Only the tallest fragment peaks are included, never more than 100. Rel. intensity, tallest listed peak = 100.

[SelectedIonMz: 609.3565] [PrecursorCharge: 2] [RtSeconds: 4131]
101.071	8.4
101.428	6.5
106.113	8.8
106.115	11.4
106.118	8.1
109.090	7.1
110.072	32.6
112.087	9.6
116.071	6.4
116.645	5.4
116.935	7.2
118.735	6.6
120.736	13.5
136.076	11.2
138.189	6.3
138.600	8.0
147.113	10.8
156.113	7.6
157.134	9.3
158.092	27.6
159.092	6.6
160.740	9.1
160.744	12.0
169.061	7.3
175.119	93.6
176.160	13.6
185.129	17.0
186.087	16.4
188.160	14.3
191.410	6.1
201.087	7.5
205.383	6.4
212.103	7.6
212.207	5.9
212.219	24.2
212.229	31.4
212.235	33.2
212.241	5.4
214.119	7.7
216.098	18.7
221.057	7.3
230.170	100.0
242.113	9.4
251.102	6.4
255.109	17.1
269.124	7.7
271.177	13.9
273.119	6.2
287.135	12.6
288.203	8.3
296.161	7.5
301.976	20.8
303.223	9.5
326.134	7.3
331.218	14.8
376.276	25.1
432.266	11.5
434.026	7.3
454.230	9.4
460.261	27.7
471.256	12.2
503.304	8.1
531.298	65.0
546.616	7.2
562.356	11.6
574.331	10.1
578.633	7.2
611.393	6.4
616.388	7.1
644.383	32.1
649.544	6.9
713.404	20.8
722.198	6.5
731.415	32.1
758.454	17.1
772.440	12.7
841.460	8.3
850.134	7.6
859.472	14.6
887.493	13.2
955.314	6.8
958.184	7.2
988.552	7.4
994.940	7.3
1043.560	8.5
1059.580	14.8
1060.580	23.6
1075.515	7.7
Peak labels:
- y1 +R, 175.12
- y2 +L, 288.20
- y5 +SQA, 574.33
- y7 +AL, 758.45
- y8 +E, 887.49
- b1 +(+229.16)-T, 331.22
- b2 +E, 460.26
- b3 +A, 531.30
- b4 +L, 644.38
- b5 +S, 731.42
- b6 +Q, 859.47
- y1-NH3, 158.09
- y2-NH3, 271.18
- b5-H2O, 713.40
- b6-H2O, 841.46
- a1, 303.22
- a2, 432.27
- a3, 503.30
- a4, 616.39
- int(SQA-H2O), 269.12
- int(SQA), 287.14
- immonium Q, 101.07
- immonium R-NH3, 112.09
- tag ion, 230.17
Shortlist:
  (+229.16)-TEALSQALR (confidence 99%)
Elemental formula: C49[13C]4H93N14[15N]O17
Calculated monoisotopic mass: 1216.6978 Da
Matched intensity: 45%
Backbone bonds with an ion: 8 of 8
Protein match: RuvB-like helicase 2 (rept, Q9V3K3)
Protein positions: 112-120
Protein's organism: Drosophila melanogaster
Measured neutral mass: 1216.698 Da

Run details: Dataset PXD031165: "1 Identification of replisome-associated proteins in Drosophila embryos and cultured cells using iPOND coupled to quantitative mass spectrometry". The sample was obtained from Drosophila melanogaster. Experimental condition: material: whole embryos; time: 3-5 h after egg laying (post-MZT); extract: iPOND streptavidin pull-down of EdU-labelled nascent chromatin; multiplexed conditions: EdU pulse and thymidine chase replicates. The proteins were cleaved with trypsin. Fragmentation: HCD.